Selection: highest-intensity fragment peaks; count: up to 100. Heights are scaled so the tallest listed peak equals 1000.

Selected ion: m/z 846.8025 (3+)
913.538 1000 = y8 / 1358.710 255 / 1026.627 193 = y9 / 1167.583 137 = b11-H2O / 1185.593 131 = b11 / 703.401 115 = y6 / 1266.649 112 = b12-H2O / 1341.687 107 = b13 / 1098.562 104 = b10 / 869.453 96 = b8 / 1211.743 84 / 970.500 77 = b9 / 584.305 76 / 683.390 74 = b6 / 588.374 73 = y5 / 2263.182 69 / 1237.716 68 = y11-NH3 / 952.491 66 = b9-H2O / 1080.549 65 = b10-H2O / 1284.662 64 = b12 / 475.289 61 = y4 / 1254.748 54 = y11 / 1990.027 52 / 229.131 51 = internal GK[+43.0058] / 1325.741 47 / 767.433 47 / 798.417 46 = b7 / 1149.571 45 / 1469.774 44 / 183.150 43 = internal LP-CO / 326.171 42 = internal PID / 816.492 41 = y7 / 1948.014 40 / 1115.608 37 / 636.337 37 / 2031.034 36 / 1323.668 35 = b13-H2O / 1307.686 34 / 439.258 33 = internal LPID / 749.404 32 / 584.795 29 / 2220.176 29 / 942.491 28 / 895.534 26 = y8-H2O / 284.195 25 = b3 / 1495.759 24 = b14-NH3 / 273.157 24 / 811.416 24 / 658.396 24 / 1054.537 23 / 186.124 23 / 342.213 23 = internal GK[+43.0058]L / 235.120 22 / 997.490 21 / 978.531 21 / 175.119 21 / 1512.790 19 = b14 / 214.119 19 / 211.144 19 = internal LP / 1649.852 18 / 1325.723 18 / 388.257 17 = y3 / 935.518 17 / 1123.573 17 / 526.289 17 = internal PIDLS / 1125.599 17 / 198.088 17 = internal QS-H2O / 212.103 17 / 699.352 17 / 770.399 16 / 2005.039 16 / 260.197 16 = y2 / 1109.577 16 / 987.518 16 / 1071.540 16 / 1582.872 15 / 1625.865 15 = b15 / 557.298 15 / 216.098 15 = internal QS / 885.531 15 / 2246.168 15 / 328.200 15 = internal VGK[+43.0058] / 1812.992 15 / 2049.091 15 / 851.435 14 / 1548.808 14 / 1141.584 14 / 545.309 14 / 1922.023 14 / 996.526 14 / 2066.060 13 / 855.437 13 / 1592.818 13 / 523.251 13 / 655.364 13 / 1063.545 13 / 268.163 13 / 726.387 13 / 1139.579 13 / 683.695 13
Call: GIIYHVDATQSVGK[+43.0058]LPIDLSQLK
How sure: 0.90
Modifications: carbamylation on K14 | Theoretical neutral mass: 2537.3853 Da | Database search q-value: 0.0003 | From protein: Cysteine desulfurase IscS (iscS, A0AA42QW76) | Residues: 174-196

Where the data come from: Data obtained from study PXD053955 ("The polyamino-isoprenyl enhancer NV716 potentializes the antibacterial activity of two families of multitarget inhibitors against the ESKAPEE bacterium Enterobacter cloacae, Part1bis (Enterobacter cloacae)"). Organism of origin: Enterobacter cloacae. Experimental condition: strain: ATCC 23355; material: cell lysate; extract: streptavidin enrichment of click-labelled proteins. The peptides result from digestion with trypsin. Instrument | Q Exactive Plus. These are deconvoluted peaks, so an ion of higher charge, the precursor included, can appear at its 1+ m/z.